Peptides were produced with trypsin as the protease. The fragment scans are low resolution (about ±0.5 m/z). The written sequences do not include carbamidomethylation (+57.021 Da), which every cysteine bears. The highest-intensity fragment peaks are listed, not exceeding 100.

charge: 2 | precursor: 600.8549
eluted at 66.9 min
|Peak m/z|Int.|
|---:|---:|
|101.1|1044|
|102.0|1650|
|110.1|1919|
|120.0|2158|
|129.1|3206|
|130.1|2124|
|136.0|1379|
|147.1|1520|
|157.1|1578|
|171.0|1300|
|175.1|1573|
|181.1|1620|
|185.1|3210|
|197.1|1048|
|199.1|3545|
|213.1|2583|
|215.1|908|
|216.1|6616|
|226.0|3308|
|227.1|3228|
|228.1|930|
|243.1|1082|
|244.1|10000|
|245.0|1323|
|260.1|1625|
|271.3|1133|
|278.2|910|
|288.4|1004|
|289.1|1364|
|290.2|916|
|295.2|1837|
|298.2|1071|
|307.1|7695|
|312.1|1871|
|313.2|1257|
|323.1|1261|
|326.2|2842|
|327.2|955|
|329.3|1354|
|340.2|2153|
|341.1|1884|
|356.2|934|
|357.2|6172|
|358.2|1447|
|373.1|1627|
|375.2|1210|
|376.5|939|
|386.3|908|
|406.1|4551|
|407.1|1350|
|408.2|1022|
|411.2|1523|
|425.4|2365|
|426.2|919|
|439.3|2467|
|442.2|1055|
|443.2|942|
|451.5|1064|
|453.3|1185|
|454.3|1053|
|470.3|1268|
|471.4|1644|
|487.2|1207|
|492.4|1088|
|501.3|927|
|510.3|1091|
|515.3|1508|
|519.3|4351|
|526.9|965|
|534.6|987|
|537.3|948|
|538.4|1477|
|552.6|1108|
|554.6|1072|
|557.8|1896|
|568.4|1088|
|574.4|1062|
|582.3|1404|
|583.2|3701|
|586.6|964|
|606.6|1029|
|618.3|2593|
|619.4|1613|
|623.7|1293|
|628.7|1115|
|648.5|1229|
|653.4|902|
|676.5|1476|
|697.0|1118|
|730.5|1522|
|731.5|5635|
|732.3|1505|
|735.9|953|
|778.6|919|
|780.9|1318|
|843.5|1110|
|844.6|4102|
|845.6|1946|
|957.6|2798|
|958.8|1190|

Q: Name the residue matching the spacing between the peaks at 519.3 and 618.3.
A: Observed difference: 99.0. Matching residue: valine (V). Residue mass: 99.1.

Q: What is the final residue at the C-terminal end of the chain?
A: K, that is, lysine.

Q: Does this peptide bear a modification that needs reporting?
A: Modifications to report: none.

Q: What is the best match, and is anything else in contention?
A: NELLLVLVCK (0.99)

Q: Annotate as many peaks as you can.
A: 129.1 -> y_1-H2O, 147.1 -> y_1, 216.1 -> a_2, 226.0 -> b_2-H2O, 244.1 -> b_2, 289.1 -> y_2-H2O, 307.1 -> y_2, 340.2 -> b_3-NH3, 357.2 -> b_3, 358.2 -> b_3 isotope, 406.1 -> y_3, 407.1 -> y_3 isotope, 470.3 -> b_4, 501.3 -> y_4-H2O, 519.3 -> y_4, 583.2 -> b_5, 618.3 -> y_5, 731.5 -> y_6, 732.3 -> y_6 isotope, 844.6 -> y_7, 845.6 -> y_7 isotope, 957.6 -> y_8, 958.8 -> y_8 isotope